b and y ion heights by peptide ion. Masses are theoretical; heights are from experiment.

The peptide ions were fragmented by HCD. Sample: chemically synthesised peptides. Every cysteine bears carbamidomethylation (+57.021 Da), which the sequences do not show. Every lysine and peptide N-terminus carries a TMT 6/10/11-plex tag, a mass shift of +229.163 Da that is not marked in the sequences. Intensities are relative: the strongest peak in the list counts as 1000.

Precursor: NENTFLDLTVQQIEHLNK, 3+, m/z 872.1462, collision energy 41
[344.213,180] b1
[370.734,80] y4 2+
[376.276,410] y1
[473.256,180] b2
[490.319,820] y2
[587.299,260] b3
[603.403,700] y3
[688.346,670] b4
[740.462,430] y4
[835.415,730] b5
[869.504,270] y5
[948.499,310] b6
[982.588,70] y6
[1063.526,1000] b7
[1176.610,210] b8
[1238.705,60] y8
[1277.657,130] b9

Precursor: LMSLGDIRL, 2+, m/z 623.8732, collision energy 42
[132.102,40] y1
[288.203,1000] y2
[343.254,440] b1
[401.287,1000] y3
[474.295,180] b2
[561.327,240] b3
[573.336,30] y5
[674.411,80] b4
[731.432,110] b5
[773.452,30] y7
[846.459,720] b6
[904.492,100] y8
[959.543,40] b7

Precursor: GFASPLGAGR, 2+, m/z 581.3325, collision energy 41
[175.119,430] y1
[232.140,80] y2
[287.192,260] b1
[303.178,50] y3
[360.199,140] y4
[434.260,320] b2
[473.283,30] y5
[505.297,410] b3
[570.336,270] y6
[592.329,1000] b4
[657.368,140] y7
[689.382,30] b5
[728.405,160] y8
[802.466,120] b6
[859.488,200] b7
[875.473,110] y9
[930.525,50] b8